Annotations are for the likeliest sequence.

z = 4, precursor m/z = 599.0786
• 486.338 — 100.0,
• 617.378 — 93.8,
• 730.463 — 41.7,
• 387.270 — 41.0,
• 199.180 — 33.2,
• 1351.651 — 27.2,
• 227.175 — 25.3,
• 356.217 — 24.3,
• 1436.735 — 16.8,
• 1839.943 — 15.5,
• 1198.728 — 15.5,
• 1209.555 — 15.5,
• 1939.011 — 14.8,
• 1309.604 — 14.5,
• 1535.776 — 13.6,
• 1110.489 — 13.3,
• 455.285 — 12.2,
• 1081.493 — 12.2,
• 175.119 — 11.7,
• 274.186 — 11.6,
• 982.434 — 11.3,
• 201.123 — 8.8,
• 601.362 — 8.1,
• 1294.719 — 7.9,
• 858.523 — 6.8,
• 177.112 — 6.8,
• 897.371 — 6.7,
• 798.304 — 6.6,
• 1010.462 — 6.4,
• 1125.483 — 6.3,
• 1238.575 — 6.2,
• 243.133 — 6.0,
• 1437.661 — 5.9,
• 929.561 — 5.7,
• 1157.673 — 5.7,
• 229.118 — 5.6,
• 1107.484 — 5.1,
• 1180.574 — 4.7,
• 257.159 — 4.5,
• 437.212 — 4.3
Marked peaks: 175.119 y1 +R, 274.186 y2 +V, 387.270 y3 +L, 486.338 y4 +V, 617.378 y5 +M, 730.463 y6 +L, 858.523 y7 +Q, 929.561 y8 +A, 1157.673 y10 +DI, 1294.719 y11 +H, 1839.943 y16, 1939.011 y17 +V, 227.175 b2 +LL, 356.217 b3 +E, 455.285 b4 +V, 1351.651 b12, 1535.776 b14 +IA, 257.159 y2-NH3, 199.180 a2, 201.123 internal EV-CO, 229.118 internal EV, 243.133 internal LE, 437.212 internal LAHD
Proposed peptide: LLEVVDDMLAHDIAQLMVLVR (almost certain)
PTMs: none; Elemental formula: C106H181N27O31S2; Calculated mass: 2392.2858 Da; Explained intensity: 76%; Bond coverage: 15 of 20; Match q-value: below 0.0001; Protein's organism: Homo sapiens; Neutral mass: 2392.285 Da; Residues whose order the peaks leave open: D6-A10

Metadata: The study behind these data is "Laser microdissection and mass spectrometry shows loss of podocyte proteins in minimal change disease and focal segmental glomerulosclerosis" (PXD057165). The biological material was derived from Homo sapiens. Sample details: material: kidney glomeruli (laser-microdissected, FFPE biopsy); clinical group: membranous nephropathy. Proteins were cut into peptides with trypsin. The instrument used was Q Exactive.